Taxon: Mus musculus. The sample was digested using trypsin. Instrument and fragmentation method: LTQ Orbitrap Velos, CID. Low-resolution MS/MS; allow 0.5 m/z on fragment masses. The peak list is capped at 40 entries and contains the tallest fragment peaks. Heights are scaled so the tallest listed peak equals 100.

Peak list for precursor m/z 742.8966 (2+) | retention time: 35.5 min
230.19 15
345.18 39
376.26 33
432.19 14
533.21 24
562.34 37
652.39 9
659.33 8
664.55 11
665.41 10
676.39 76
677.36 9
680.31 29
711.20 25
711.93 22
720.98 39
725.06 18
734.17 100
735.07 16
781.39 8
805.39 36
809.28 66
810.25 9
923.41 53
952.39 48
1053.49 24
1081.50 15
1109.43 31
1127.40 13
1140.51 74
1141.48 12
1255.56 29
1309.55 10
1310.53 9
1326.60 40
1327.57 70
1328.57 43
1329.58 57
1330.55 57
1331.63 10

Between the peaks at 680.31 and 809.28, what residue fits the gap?
Observed 128.97, residue mass 129.04, matched to glutamate (E).

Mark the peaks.
y1 +K[TMT6plex] 376.26, y2 +W 562.34, y3 +N 676.39, y4 +E 805.39, y5 +F 952.39, y6 +T 1053.49, y7 +S 1140.51, b1 +[TMT6plex]-D 345.18, b2 +S 432.19, b3 +T 533.21, b4 +F 680.31, b5 +E 809.28, b6 +N 923.41, b7 +W 1109.43, y3-NH3 659.33, a5 781.39, a7 1081.50, precursor-H2O²⁺ 734.17, y3 13C 677.36, b5 13C 810.25, y7 13C 1141.48

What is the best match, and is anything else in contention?
[TMT6plex]-DSTFENWK[TMT6plex] - confident, 99%

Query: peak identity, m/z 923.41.
m/z: 923.41 | Ion: b6 | Description: the first 6 residues (DSTFEN), charge 1+

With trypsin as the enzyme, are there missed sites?
None present.